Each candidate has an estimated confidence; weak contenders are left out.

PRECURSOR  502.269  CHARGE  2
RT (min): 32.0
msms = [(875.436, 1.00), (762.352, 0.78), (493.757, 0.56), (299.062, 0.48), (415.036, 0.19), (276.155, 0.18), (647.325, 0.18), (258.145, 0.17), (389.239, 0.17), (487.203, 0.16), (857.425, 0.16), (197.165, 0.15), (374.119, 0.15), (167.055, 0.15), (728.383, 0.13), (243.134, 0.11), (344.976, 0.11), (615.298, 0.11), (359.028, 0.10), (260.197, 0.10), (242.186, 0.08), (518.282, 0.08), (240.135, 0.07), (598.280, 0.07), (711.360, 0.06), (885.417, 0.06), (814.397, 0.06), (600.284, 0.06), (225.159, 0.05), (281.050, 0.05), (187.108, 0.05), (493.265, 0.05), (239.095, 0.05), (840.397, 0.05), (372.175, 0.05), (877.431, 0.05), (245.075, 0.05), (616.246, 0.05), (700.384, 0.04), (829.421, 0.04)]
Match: KLDEELEK
Estimated probability: 0.99
Modifications: none | Formula: C43H74N10O17 | Share of listed intensity explained: 70% | Bond coverage: 7 of 7 | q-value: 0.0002 | Protein's organism: Aquifex aeolicus | Neutral mass: 1002.523 Da | Order not shown by the fragments: none
Peak identities: 875.44 [y7], 762.35 [y6], 493.76 [precursor-NH3 2+], 276.16 [y2], 647.33 [y5], 258.15 [y2-H2O], 389.24 [y3], 487.20 [internal LDEE], 857.43 [b7], 374.12 [internal DEE], 728.38 [b6], 243.13 [internal EL], 615.30 [b5], 242.19 [b2], 518.28 [y4], 711.36 [b6-NH3], 225.16 [b2-NH3], 493.27 [precursor-H2O 2+], 840.40 [b7-NH3], 372.18 [internal EEL], 245.08 [internal DE], 700.38 [a6]

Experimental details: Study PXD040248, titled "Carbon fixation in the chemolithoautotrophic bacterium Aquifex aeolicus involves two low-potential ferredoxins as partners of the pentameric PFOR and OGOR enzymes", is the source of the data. The biological source of the sample is Aquifex aeolicus. Sample details: strain: VF5; material: cells; medium: SME mineral medium with thiosulfate under H2/CO2; time: late exponential phase; extract: total protein extract (5% SDS), S-Trap digestion. For digestion, trypsin was used. How were the spectra acquired? On Q Exactive, using HCD.